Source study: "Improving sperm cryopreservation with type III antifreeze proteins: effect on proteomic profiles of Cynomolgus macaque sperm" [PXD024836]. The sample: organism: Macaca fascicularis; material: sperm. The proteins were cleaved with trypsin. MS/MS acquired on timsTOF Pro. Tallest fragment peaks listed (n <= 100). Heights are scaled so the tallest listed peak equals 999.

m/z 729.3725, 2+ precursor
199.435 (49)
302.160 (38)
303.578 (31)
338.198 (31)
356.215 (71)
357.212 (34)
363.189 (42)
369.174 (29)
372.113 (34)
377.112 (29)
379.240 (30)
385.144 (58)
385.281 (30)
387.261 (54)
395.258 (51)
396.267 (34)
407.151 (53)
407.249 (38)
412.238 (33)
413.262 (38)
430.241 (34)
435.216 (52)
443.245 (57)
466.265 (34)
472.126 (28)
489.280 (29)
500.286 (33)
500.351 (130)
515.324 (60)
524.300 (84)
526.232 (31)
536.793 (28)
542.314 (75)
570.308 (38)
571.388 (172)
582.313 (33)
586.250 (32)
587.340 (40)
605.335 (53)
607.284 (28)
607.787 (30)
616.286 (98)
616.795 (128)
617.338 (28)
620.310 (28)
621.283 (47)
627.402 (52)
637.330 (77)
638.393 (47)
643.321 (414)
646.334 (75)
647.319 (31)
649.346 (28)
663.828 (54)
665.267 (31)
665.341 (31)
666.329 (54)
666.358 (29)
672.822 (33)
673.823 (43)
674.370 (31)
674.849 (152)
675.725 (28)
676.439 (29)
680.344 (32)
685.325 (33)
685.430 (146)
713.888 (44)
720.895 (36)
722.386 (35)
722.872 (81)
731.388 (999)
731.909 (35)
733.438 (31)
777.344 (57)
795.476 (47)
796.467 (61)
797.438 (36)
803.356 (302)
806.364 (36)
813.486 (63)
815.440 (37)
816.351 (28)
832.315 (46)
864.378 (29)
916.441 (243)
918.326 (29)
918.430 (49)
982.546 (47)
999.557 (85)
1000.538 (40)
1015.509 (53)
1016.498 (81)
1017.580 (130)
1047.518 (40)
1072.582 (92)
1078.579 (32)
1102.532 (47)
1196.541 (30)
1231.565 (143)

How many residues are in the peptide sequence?
The peptide is 12 residues long.

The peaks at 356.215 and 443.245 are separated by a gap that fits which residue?
The distance between the peaks is 87.030, which fits the residue mass of serine (S), 87.032.

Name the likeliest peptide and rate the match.
1) IIESVLC(cam)PSHFR (almost certain)

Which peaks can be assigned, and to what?
  643.321 y5
  803.356 y6
  916.441 y7
  1231.565 y10
  616.286 y10++
  524.300 b5-H2O
  542.314 b5
  356.215 b3
  443.245 b4
  663.828 y11-H2O++
  1015.509 y8
  1102.532 y9
  815.440 b7
  672.822 y11++
  338.198 b3-H2O
  607.787 y10-NH3++
  607.284 y10-H2O++

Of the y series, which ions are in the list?
y5, y6, y7, y8, y9, y10 and y11.